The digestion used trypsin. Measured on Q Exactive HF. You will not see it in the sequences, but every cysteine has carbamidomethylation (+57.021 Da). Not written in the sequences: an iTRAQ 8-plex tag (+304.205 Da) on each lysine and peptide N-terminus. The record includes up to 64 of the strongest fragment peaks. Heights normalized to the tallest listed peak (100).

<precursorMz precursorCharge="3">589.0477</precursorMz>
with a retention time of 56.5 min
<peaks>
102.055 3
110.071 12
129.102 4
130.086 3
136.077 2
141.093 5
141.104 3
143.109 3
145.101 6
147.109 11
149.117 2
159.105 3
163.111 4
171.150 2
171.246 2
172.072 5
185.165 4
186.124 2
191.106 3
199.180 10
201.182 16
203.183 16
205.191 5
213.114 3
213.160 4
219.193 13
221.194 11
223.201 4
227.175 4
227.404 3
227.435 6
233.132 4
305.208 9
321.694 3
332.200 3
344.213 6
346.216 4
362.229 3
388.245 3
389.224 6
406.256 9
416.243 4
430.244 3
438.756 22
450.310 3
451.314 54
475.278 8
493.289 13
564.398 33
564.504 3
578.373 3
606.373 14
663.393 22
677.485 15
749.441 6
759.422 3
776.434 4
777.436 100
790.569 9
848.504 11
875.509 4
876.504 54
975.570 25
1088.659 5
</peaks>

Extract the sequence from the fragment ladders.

For precursor m/z 589.0477 and charge 3+: neutral mass 1764.121 Da.

From the C-terminus, the y series, with water plus one proton (19.018) as its origin:
y1 451.314: +432.296 = K(+304.21)
y2 564.398: +113.084 = L/I
y3 677.485: +113.087 = L/I
y4 790.569: +113.084 = L/I
Delta (MH+ - last y): 974.56 = a gap, left open

b series, reading in from the N-terminus, initial value a proton (1.007):
b1 406.256: +405.249 = T with the terminal +304.21
b2 493.289: +87.033 = S
b3 606.373: +113.084 = L/I
b4 663.393: +57.020 = G
b5 777.436: +114.043 = N
b6 876.504: +99.068 = V
b7 975.570: +99.066 = V
b8 1088.659: +113.089 = L/I
Gap between the last b ion and the whole peptide (MH+, less water): 658.46 = a gap, left open

The spectrum is assigned to TSLGNVVLLLK, calculated mass 1764.133 Da. The ladders do not distinguish L from I.

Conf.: firm, 99%
Explained peaks: 172.072: internal GN; 185.165: internal VL-CO; 199.180: internal LL-CO; 213.160: internal VL; 227.175: internal LL; 305.208: intact tag; 406.256: b1; 451.314: y1; 475.278: b2-H2O; 493.289: b2; 564.398: y2; 578.373: a3; 606.373: b3; 663.393: b4; 677.485: y3; 749.441: a5; 759.422: b5-H2O; 777.436: b5; 790.569: y4; 848.504: a6; 876.504: b6; 975.570: b7; 1088.659: b8